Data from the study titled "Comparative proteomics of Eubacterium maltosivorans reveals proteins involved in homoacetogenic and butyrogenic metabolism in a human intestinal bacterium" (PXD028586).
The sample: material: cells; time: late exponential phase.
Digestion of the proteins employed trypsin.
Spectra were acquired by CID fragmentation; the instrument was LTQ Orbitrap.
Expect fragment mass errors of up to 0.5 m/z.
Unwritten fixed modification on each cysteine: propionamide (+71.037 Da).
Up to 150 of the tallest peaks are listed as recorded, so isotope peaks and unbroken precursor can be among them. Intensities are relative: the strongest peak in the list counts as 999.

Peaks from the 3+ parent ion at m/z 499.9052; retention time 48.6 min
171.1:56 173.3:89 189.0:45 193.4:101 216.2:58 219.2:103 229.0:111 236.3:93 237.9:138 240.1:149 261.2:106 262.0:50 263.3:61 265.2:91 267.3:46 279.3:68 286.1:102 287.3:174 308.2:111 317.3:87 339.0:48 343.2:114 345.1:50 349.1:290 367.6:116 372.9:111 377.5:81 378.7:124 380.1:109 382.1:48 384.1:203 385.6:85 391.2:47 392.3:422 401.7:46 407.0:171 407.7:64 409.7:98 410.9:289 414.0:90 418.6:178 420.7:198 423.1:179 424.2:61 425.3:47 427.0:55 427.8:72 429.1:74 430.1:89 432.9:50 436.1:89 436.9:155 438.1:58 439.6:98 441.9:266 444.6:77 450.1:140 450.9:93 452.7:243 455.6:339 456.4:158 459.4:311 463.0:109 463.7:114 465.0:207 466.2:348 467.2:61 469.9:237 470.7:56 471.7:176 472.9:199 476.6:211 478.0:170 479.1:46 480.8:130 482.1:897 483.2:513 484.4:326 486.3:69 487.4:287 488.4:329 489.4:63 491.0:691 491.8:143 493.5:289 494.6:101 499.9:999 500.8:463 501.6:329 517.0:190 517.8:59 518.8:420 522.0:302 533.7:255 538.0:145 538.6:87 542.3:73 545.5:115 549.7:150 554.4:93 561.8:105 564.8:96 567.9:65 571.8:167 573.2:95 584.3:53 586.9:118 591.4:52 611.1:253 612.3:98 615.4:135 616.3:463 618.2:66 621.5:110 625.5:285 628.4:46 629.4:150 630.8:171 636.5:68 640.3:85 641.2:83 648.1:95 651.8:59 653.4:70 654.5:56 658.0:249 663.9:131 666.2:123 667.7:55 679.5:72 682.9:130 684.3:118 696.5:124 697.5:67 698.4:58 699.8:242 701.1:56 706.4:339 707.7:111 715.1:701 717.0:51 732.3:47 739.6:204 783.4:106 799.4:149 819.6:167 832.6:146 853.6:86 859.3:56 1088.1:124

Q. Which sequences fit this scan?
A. ATNTEVVSCEFAR
Match probability: 0.95
Other possibilities: n/a

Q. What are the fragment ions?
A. y4+ (522.0); y6++ (392.3); y8++ (491.0); b5+ (517.0); b6+ (616.3); b7+ (715.1); b8++ (401.7); b9++ (488.4); b5+ iso1 (517.8)

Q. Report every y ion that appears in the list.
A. y4, y6 and y8.

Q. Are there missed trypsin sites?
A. Missed sites: 0.

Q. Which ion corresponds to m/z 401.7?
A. Ion b8++ is the peak at m/z 401.7: the first 8 residues (ATNTEVVS), charge 2+.

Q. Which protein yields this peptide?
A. Propanediol utilization microcompartment protein PduB (CPZ25_010725, A0A4P9C8C6), residues 93 to 105.